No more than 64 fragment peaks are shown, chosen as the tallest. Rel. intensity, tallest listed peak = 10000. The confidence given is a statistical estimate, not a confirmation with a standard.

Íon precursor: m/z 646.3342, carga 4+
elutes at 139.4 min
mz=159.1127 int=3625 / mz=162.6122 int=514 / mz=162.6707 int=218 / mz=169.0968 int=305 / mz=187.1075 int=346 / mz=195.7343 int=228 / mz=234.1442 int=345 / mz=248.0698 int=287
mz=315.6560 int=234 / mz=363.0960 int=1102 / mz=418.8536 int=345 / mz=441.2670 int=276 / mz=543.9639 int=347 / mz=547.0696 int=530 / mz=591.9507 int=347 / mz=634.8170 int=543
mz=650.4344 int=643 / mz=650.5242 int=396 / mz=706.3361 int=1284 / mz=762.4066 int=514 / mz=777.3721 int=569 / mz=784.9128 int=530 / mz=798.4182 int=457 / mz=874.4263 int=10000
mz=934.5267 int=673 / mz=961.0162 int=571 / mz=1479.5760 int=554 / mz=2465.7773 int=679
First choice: SVC[Carbamidomethyl]SDILDVLDKHLIPAANTGESK (confidence 90%)
PTMs: carbamidomethylation on C3 | Monoisotopic mass: 2581.3058 Da | Precursor error: +0.7 ppm | Explained intensity: 71% | Bonds covered: 6 of 23 | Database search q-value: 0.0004 | Measured neutral mass: 2581.308 Da
Peak labels:
234.14	y(2)
706.34	y(7)
777.37	y(8)
874.43	y(9)
961.02	y(18)++
187.11	b(2)
169.10	b(2)-H2O
159.11	a(2)
248.07	int. C[Carbamidomethyl]S
363.10	int. C[Carbamidomethyl]SD
441.27	int. ILDV

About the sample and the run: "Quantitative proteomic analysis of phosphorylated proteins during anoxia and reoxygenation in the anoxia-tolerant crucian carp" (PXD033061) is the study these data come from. Biological source: Carassius carassius. Experimental condition: material: brain; extract: phosphopeptides (TiO2 enrichment). Proteins were digested with trypsin. The spectra were recorded on Q Exactive.